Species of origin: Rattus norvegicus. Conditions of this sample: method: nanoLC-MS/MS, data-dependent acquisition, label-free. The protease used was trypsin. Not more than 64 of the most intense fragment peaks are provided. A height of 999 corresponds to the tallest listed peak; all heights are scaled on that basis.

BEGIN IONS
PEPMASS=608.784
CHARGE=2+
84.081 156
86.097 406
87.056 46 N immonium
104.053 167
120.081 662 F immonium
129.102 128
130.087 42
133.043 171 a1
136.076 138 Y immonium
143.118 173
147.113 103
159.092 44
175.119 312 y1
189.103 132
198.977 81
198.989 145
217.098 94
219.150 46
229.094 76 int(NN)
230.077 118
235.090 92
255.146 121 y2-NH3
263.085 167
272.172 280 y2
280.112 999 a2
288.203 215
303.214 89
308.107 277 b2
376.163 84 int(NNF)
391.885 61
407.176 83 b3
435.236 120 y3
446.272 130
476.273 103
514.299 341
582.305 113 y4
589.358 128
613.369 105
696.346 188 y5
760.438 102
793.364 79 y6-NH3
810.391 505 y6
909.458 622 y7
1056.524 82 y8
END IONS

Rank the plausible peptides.
1. C[Carbamidomethyl]FVNNFYPR - 99%

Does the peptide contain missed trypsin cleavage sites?
Count: 0.

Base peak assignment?
Identity of m/z 280.112: a2 - the first 2 residues (CF), charge 1+, minus CO.

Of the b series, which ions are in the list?
b2 and b3.